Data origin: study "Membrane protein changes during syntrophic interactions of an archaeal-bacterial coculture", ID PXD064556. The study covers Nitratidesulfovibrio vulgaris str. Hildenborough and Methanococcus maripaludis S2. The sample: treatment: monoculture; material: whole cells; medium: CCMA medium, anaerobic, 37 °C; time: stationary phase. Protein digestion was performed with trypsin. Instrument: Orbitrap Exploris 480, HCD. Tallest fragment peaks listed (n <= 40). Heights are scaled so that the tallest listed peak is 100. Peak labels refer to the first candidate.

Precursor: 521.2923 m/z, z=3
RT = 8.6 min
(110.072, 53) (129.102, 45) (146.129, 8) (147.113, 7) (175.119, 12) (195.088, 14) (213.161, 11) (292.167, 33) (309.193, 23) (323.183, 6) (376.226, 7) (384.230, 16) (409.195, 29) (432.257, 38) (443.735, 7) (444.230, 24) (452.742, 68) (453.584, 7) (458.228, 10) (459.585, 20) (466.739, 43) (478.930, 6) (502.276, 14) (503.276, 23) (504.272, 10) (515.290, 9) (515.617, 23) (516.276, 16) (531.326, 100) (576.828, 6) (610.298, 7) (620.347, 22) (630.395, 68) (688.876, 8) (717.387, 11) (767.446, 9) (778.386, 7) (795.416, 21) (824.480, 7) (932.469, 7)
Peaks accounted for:
175.119 y1 +R
432.257 y4 +SVA
531.326 y5 +V
630.395 y6 +V
767.446 y7 +H
384.230 y7²⁺
824.480 y8 +G
576.828 y11²⁺ +LTN
620.347 y12²⁺ +S
688.876 y13²⁺ +H
459.585 y13³⁺
717.387 y14²⁺ +G
323.183 b3 +KGH
795.416 b8
932.469 b9 +H
466.739 b9²⁺
516.276 b10²⁺ +V
778.386 b8-NH3
458.228 b9-NH3²⁺
515.290 precursor-H2O³⁺
515.617 precursor-NH3³⁺
195.088 int. GH
110.072 imm(H)
Proposed sequence: KGHSLTNGHVVSVAR
Confidence: 99%
PTMs: none; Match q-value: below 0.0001; Protein: Polymerase/histidinol phosphatase N-terminal domain-containing protein (MMP0129, Q6M0Y9); Residues: 151-165; Taxon: Methanococcus maripaludis; Precursor neutral mass: 1560.855 Da; Order taken from the database: L5-N7, S12-A14